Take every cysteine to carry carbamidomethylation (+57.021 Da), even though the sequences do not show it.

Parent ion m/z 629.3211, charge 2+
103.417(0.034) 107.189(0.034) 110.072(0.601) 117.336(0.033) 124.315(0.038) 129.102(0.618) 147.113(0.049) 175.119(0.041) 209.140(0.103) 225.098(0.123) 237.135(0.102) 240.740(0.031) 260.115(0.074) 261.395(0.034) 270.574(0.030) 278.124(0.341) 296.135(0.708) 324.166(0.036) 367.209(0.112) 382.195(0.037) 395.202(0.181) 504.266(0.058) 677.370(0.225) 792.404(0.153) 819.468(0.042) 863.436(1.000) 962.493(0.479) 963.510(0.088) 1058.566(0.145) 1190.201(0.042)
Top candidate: ASHVADAVNFAR 90%
Modified residues: none; Monoisotopic mass: 1256.6262 Da; Error: +1.2 ppm; Intensity explained: 75%; Bonds covered: 5 of 11; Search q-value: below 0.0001; From protein: Probable cytosol aminopeptidase (pepA, A0A060HHF3); Protein positions: 170-181; Taxon: Nitrososphaera viennensis
Explained peaks:
103.417(0.034)[unassigned] 107.189(0.034)[unassigned] 110.072(0.601)[imm H] 117.336(0.033)[unassigned] 124.315(0.038)[unassigned] 129.102(0.618)[unassigned] 147.113(0.049)[unassigned] 175.119(0.041)[y1] 209.140(0.103)[internal HV-CO] 225.098(0.123)[internal SH] 237.135(0.102)[internal HV] 240.740(0.031)[unassigned] 260.115(0.074)[unassigned] 261.395(0.034)[unassigned] 270.574(0.030)[unassigned] 278.124(0.341)[b3-H2O] 296.135(0.708)[b3] 324.166(0.036)[internal SHV] 367.209(0.112)[a4] 382.195(0.037)[unassigned] 395.202(0.181)[b4] 504.266(0.058)[unassigned] 677.370(0.225)[y6] 792.404(0.153)[y7] 819.468(0.042)[unassigned] 863.436(1.000)[y8] 962.493(0.479)[y9] 963.510(0.088)[unassigned] 1058.566(0.145)[unassigned] 1190.201(0.042)[unassigned]

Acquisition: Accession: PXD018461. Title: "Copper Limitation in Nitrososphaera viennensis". The sample is from Nitrososphaera viennensis EN76. Sample conditions: strain: EN76; material: cells; treatment: copper limitation (TETA chelator); time: 13 days; extract: TRIzol protein extract. Cleavage enzyme: trypsin. Acquisition instrument: Q Exactive Plus. The peak lists were processed by MaxQuant, which moves fragments of known charge to their 1+ m/z.